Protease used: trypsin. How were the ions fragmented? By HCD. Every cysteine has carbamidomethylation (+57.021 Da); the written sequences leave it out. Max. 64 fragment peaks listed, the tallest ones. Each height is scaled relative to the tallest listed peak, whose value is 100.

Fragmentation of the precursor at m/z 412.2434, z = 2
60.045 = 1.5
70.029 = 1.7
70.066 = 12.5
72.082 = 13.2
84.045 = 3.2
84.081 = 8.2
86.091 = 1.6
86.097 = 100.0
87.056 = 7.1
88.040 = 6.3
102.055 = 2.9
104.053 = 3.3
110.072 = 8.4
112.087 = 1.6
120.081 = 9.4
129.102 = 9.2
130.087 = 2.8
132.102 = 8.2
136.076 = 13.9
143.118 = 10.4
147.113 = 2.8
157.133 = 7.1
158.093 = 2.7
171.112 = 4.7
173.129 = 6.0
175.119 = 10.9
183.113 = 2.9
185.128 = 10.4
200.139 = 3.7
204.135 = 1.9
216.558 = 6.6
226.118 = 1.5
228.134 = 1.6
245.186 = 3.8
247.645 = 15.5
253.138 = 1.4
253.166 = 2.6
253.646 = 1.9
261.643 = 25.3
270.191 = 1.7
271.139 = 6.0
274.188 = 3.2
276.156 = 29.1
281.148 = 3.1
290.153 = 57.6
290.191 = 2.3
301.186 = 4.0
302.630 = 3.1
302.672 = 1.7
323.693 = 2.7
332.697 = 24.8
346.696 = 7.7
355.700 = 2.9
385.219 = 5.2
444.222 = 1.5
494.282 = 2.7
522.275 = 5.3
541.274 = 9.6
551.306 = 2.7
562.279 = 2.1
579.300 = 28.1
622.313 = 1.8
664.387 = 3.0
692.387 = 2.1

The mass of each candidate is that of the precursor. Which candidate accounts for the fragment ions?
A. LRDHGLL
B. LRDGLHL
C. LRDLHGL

Answer: A

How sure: 0.95
Ion assignments: imm L/I = 86.097, imm D = 88.040, imm H = 110.072, imm R-NH3 = 112.087, y1 = 132.102, int GL-CO = 143.118, int GL = 171.112, y2 = 245.186, b2-NH3 = 253.166, b4++ = 261.643, b2 = 270.191, b5-H2O++ = 281.148, b5++ = 290.153, b6++ = 346.696, y6++ = 355.700, b3 = 385.219, a4 = 494.282, b4 = 522.275, a5 = 551.306, b5-NH3 = 562.279, b5 = 579.300, a6 = 664.387, b6 = 692.387